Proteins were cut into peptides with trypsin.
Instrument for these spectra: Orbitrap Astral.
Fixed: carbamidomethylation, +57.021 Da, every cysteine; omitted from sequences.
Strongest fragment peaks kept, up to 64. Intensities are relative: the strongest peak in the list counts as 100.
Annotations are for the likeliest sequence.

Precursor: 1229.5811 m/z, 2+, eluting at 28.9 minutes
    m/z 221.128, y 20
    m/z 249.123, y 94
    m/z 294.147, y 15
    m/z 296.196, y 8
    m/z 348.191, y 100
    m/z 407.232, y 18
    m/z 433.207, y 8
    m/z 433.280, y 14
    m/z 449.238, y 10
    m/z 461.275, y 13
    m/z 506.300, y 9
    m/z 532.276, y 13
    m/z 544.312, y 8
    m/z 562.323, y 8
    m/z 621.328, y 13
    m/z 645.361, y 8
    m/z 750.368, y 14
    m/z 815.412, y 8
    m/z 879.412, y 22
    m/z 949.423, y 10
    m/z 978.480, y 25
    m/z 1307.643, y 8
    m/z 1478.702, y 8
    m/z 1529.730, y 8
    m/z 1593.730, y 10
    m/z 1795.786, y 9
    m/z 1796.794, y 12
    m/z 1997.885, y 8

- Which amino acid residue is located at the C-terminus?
  Lysine, K.

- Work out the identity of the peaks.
  - 294.147: y2 +M[+15.9949]K
- 407.232: y3 +L
- 506.300: y4 +V
- 621.328: y5 +D
- 750.368: y6 +E
- 879.412: y7 +E
- 978.480: y8 +V
- 1307.643: y11 +ESI
- 1478.702: y13 +GN
- 1593.730: y14 +D
- 1795.786: y16 +DS
- 1997.885: y18 +TT
- 249.123: b2 +TF
- 348.191: b3 +V
- 461.275: b4 +I
- 562.323: b5 +T
- 815.412: y7-CH4SO
- 1529.730: y14-CH4SO
- 544.312: b5-H2O
- 645.361: b6-H2O
- 221.128: a2
- 433.280: a4
- 1796.794: y16 isotope

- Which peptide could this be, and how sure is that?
  * TFVITTDSDGNESIVEEDVLM[+15.9949]K (high)

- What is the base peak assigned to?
  Assignment for m/z 348.191: b3, i.e. the first 3 residues (TFV), charge 1+.

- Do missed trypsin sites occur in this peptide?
  Missed sites: 0.